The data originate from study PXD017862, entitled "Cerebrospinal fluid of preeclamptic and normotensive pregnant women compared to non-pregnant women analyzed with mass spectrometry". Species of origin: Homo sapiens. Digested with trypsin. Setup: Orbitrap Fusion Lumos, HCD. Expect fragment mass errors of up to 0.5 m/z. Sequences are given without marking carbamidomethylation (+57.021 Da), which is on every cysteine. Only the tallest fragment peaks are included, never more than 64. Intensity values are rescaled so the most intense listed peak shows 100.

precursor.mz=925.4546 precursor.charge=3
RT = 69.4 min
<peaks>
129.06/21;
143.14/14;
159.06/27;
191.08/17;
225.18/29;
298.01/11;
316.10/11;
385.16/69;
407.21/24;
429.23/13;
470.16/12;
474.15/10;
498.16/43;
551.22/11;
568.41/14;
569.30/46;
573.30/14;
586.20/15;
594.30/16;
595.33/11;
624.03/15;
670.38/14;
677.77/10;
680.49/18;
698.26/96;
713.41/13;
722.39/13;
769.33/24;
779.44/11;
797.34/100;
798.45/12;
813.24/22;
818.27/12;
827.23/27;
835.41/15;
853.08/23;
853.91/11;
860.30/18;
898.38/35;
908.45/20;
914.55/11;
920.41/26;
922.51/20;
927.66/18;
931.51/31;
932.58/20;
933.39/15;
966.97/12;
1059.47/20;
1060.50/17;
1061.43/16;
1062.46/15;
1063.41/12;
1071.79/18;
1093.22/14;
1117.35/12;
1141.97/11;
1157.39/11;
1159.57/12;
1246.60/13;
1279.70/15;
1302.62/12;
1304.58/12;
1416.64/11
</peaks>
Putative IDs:
1. SMGGKEDLIWELLNQ[Deamidated]AQEHFGKDK (outside chance, 35%)
2. SMGGKEDLIWELLNQAQ[Deamidated]EHFGKDK (outside chance, 35%)
3. SMGGKEDLIWELLN[Deamidated]QAQEHFGKDK (outside chance, 15%)
These differ only in where the modification sits.
Taxon: Homo sapiens
Peak assignments, taking the likeliest candidate:
<peaks>
129.06/21 y1-H2O;
143.14/14 n/a;
159.06/27 immonium W;
191.08/17 a2;
225.18/29 n/a;
298.01/11 n/a;
316.10/11 n/a;
385.16/69 n/a;
407.21/24 n/a;
429.23/13 y4-H2O;
470.16/12 n/a;
474.15/10 n/a;
498.16/43 n/a;
551.22/11 n/a;
568.41/14 n/a;
569.30/46 n/a;
573.30/14 n/a;
586.20/15 n/a;
594.30/16 y5;
595.33/11 n/a;
624.03/15 b11^2+;
670.38/14 n/a;
677.77/10 n/a;
680.49/18 b12^2+;
698.26/96 n/a;
713.41/13 y6-H2O;
722.39/13 n/a;
769.33/24 n/a;
779.44/11 n/a;
797.34/100 n/a;
798.45/12 n/a;
813.24/22 n/a;
818.27/12 b8;
827.23/27 n/a;
835.41/15 n/a;
853.08/23 n/a;
853.91/11 n/a;
860.30/18 y7;
898.38/35 n/a;
908.45/20 n/a;
914.55/11 n/a;
920.41/26 n/a;
922.51/20 y15^2+;
927.66/18 n/a;
931.51/31 b9;
932.58/20 b9 isotope;
933.39/15 n/a;
966.97/12 n/a;
1059.47/20 y9;
1060.50/17 y9 isotope;
1061.43/16 n/a;
1062.46/15 n/a;
1063.41/12 n/a;
1071.79/18 n/a;
1093.22/14 y18^2+;
1117.35/12 b10;
1141.97/11 n/a;
1157.39/11 y19^2+;
1159.57/12 n/a;
1246.60/13 b11;
1279.70/15 n/a;
1302.62/12 y11;
1304.58/12 n/a;
1416.64/11 n/a
</peaks>